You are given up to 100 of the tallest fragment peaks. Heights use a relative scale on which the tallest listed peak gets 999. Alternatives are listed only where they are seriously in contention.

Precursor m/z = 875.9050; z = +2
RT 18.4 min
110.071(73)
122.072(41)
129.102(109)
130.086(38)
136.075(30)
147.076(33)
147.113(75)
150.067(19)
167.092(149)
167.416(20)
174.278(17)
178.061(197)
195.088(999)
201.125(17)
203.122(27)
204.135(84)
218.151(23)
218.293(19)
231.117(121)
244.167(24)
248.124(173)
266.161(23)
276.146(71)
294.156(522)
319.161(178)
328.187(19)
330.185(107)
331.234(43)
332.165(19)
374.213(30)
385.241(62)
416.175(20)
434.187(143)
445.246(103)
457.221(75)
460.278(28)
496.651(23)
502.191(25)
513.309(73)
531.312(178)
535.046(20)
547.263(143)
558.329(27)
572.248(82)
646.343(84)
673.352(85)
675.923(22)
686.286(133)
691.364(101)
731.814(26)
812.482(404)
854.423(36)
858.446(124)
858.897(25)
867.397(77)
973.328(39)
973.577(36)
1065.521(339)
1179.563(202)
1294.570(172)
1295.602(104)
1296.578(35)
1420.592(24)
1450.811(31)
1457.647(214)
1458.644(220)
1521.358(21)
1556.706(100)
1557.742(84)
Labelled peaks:
147.11 y1
218.15 y2
331.23 y3
460.28 y4
691.36 y7
854.42 y8
1065.52 y10
1179.56 y11
1294.57 y12
1457.65 y13
1556.71 y14
195.09 b2
294.16 b3
457.22 b4
572.25 b5
686.29 b6
1420.59 b13
129.10 y1-H2O
130.09 y1-NH3
201.13 y2-NH3
673.35 y7-H2O
276.15 b3-H2O
167.09 a2
266.16 a3
867.40 precursor-NH3²⁺
110.07 imm H
136.08 imm Y
1458.64 y13 13C
Likeliest peptide: GHVYN[Deamidated]NPNYGSSELAK, almost certain
Molecular formula: C76H111N21O27
Theoretical neutral mass: 1749.7958 Da
Precursor mass error: -0.2 ppm
Share of listed intensity explained: 58%
From protein: Arylacetamide deacetylase (AADAC, P22760)
Neutral mass: 1749.795 Da
Order not fixed by the main ion series: G1-H2, P7-N8, G10-S12

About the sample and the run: Sample organism: Homo sapiens. Sample conditions: method: Q Exactive, LC-MS/MS. Protease: trypsin. Fragmentation method: HCD.